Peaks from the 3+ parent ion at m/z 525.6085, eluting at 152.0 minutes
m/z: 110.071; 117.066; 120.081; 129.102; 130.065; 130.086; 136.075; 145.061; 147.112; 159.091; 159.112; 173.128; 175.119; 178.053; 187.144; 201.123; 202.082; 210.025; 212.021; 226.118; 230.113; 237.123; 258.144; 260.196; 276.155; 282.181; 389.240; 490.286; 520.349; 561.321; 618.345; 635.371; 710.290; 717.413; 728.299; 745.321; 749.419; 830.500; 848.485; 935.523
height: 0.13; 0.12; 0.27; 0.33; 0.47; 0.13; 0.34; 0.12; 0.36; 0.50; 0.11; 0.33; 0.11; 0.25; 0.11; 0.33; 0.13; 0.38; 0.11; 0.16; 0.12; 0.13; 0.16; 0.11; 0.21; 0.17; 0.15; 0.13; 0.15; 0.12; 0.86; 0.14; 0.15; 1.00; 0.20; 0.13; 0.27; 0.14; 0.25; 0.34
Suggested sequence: GSVNSNWIVGATLEK, probability 0.99
Theoretical neutral mass: 1573.8100 Da
Precursor mass error: -4.0 ppm
Explained intensity: 52%
Source protein: Mitochondrial import receptor subunit TOM40 homolog (Tomm40, Q9QYA2)
Location: 316-330
Taxon: Mus musculus
Neutral mass: 1573.804 Da
Order taken from the database: G1-S2, V3-W7
Peak annotations: 717.413 y7+; 618.345 y6+; 159.091 imm W; 147.112 y1+; 129.102 y1-H2O+; 276.155 y2+; 728.299 b7-NH3+; 258.144 y2-H2O+; 226.118 b3-H2O+; 389.240 y3+; 830.500 y8+; 202.082 internal-NS; 130.086 y1-NH3+; 745.321 b7+; 490.286 y4+; 145.061 b2+; 561.321 y5+; 230.113 internal-GAT; 117.066 a2+

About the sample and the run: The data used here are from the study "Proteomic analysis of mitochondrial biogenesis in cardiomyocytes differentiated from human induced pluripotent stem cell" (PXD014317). Species listed for the study: Homo sapiens and Mus musculus. Sample details: material: heart; time: adult (90 days); extract: mitochondria-enriched protein extract. Cleaved with trypsin. Note that the instrument was Q Exactive.